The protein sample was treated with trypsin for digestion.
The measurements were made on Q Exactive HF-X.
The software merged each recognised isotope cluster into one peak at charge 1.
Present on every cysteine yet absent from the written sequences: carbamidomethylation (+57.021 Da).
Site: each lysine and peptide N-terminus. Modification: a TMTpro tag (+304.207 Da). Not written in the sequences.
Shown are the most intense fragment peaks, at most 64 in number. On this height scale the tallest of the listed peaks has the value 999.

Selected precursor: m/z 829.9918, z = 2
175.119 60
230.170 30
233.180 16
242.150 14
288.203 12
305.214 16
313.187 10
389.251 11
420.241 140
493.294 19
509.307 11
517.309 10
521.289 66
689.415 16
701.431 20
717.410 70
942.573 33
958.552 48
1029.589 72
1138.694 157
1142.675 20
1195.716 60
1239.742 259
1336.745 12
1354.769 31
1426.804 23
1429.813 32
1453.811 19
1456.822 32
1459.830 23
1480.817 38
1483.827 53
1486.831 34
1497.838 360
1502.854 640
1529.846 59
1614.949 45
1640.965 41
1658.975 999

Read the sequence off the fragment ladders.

At charge 2+, a precursor m/z of 829.9918 gives a neutral mass of 1657.969 Da.

y series (read from the C-terminus; start 19.018, water plus a proton):
y1 175.119: +156.101 = R
y2 288.203: +113.084 = L/I
y3 389.251: +101.048 = T
y4 517.309: +128.058 = Q
y6 701.431: +184.122 = maybe A + L/I; order not shown
y8 942.573: +241.142 = maybe L/I + Q; order not shown
y10 1138.694: +196.121 = maybe P + V; order not shown
y11 1239.742: +101.048 = T
Mass difference, last y ion to MH+: 419.23 = D with the terminal +304.21

b-ion series, N-terminus onward, starting at 1.007 (a proton):
b1 420.241: +419.234 = D with the terminal +304.21
b2 521.289: +101.048 = T
b4 717.410: +196.121 = maybe P + V; order not shown
b6 958.552: +241.142 = maybe L/I + Q; order not shown
b7 1029.589: +71.037 = A
b8 1142.675: +113.086 = L/I

Combined: DT[gap 196.121][gap 241.142]ALQTLR. These steps give only the mass of each gap. L stands for leucine or isoleucine, which have the same mass.

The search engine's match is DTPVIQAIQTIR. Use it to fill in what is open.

The gap of 196.121 is PV, calculated 196.121.
The gap of 241.142 is IQ, calculated 241.143.
Total: 1657.969 Da calculated, 1657.969 Da from the precursor.

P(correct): 99%
Peak annotations:
parent 1658.975
y(11) 1239.742
y(10) 1138.694
b(1) 420.241
b(7) 1029.589
b(4) 717.410
b(2) 521.289
y(1) 175.119
b(6) 958.552
y(8) 942.573
y(6) 701.431
b(8) 1142.675
a(2) 493.294
a(4) 689.415
intact tag 305.214
y(2) 288.203
internal PVIQA 509.307
y(3) 389.251
internal IQA 313.187
y(4) 517.309